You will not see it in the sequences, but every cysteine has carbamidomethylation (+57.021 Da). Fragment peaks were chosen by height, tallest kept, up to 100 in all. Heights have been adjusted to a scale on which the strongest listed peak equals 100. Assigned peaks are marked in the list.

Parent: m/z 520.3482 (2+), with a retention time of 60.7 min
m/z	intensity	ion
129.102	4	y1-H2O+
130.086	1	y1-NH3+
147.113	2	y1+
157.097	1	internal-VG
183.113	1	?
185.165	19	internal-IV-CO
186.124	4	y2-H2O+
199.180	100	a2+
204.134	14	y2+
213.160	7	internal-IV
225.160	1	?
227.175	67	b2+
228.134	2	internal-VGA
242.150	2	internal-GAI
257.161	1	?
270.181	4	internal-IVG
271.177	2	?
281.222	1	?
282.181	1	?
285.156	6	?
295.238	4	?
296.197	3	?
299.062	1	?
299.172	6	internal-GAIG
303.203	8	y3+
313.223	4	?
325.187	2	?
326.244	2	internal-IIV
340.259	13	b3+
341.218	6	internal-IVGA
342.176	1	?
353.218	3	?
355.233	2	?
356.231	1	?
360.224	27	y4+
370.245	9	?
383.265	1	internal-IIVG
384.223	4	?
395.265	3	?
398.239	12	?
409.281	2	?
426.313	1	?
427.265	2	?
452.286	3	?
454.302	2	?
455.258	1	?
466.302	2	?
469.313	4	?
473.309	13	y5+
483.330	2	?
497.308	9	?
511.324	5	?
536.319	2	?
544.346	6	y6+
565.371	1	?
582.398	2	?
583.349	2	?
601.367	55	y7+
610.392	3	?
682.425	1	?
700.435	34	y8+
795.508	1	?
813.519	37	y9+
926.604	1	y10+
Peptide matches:
  LIIVGAIGVGK (0.99)
Modifications: none
Molecular formula: C49H90N12O12
Monoisotopic mass: 1038.6801 Da
Mass error: +1.7 ppm
Matched intensity: 80%
Bond coverage: 10 of 10
Protein match: Ras-related protein Rab-7b (RAB7B, Q96AH8)
Observed mass: 1038.682 Da

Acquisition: Organism of origin: Homo sapiens. Proteolysis was carried out with trypsin. Precursor fragmentation: HCD.